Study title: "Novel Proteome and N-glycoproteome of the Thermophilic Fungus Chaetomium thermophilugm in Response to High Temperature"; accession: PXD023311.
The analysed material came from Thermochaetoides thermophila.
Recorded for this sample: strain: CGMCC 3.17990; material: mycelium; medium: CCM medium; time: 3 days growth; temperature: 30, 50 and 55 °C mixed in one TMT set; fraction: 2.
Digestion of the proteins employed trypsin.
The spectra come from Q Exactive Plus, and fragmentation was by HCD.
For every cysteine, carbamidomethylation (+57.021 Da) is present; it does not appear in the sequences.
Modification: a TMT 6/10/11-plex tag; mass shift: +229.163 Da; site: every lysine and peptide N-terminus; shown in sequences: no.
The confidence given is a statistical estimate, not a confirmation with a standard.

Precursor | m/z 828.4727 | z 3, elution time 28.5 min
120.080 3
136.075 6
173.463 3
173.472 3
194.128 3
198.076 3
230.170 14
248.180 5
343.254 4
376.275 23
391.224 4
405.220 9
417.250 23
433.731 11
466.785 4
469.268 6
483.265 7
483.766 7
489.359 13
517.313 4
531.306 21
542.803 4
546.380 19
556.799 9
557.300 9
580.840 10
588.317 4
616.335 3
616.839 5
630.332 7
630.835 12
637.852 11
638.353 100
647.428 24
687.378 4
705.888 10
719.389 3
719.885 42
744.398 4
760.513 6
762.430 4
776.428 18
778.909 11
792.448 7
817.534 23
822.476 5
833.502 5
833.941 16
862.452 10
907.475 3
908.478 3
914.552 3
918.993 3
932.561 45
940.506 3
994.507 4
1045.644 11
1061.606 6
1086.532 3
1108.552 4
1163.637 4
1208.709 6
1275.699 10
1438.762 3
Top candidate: KMDVEVDYLN[Deamidated]GLTGLK
Confidence: 0.98
PTMs: deamidation on N10; Molecular formula: C103[13C]12H190N21[15N]3O33S; Theoretical neutral mass: 2482.3961 Da; Precursor mass error: +0.0 ppm; Matched intensity: 70%; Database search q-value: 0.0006; Protein: phenylalanine--tRNA ligase (CTHT_0024970, G0S5P2); Position in protein: 298-313; Precursor neutral mass: 2482.396 Da
Peak annotations:
mz,ion
376.28,y1
489.36,y2
546.38,y3
647.43,y4
760.51,y5
817.53,y6
1045.64,y8
1208.71,y9
833.50,b3
417.25,b3(2+)
932.56,b4
466.79,b4(2+)
1061.61,b5
531.31,b5(2+)
580.84,b6(2+)
1275.70,b7
638.35,b7(2+)
1438.76,b8
719.89,b8(2+)
776.43,b9(2+)
833.94,b10(2+)
862.45,b11(2+)
918.99,b12(2+)
914.55,b4-18
822.48,p-18(3+)
136.08,Y immonium
230.17,whole tag